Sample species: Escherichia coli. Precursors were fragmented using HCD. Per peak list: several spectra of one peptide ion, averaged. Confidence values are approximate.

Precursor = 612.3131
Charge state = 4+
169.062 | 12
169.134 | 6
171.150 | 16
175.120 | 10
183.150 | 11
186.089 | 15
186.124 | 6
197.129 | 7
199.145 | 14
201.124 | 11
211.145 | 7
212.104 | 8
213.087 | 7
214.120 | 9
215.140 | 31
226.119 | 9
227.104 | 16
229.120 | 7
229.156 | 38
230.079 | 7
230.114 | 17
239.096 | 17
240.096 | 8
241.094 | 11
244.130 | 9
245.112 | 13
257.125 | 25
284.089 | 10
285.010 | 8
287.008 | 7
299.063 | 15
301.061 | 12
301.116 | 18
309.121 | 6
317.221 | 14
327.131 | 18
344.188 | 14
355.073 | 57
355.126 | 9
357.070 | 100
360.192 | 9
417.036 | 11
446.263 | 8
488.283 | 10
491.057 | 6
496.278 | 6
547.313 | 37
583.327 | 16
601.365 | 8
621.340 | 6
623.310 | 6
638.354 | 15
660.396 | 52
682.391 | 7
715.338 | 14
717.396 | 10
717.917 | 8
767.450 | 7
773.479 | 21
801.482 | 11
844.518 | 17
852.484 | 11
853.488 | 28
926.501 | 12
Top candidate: ANDAAGD[Carboxy]GTTTATVLAQAIITEGLK 0.90
Modifications: carboxylation on D7 | Source protein: Chaperonin GroEL (groEL, P0A6F5) | Protein positions: 81-105 | Taxon: Escherichia coli
Matched peaks: 660.40 y6, 547.31 y5, 773.48 y7, 301.12 b3, 844.52 y8, 186.09 b2, 317.22 y3, 344.19 internal ITE, 169.06 b2-NH3, 284.09 b3-NH3, 355.13 b4-NH3, 446.26 y4